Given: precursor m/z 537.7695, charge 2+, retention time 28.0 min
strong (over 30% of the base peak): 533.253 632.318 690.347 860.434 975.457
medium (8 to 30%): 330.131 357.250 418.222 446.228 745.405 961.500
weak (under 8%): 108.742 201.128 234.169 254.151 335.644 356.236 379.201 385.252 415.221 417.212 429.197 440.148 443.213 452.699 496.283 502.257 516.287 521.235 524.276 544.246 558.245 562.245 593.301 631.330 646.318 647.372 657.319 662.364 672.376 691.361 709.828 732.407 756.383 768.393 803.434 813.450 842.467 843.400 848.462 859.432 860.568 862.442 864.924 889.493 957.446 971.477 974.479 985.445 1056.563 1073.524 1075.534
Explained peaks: 418.22 is y3 | 533.25 is y4 | 632.32 is y5 | 745.41 is y6 | 860.43 is y7 | 975.46 is y8 | 330.13 is b3 | 443.21 is b4 | 657.32 is b6 | 843.40 is b7 | 957.45 is y8-H2O | 524.28 is b5-H2O | 415.22 is a4
Candidates, best first:
  VDDLVN[+0.9840]WGR [confident, 99%]
Mods: deamidation on N6 | Theoretical neutral mass: 1073.5142 Da | Bonds covered: 7 of 8 | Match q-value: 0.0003 | Organism: Phytophthora nicotianae | Order taken from the database: G8-R9

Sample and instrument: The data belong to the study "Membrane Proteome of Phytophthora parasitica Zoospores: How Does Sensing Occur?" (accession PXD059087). Species sampled: Phytophthora nicotianae. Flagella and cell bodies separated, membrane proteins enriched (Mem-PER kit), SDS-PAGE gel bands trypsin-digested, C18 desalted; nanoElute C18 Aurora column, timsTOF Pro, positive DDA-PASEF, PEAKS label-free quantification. Experimental condition: material: zoospore flagella membrane fraction; time: zoospore stage; medium: V8 liquid medium, then 2% water agar for 7 days, zoospores released in water; extract: membrane-enriched (Mem-PER), SDS-PAGE gel band in-gel tryptic digest. Enzymatic digestion was performed using trypsin. The instrument used was timsTOF Pro.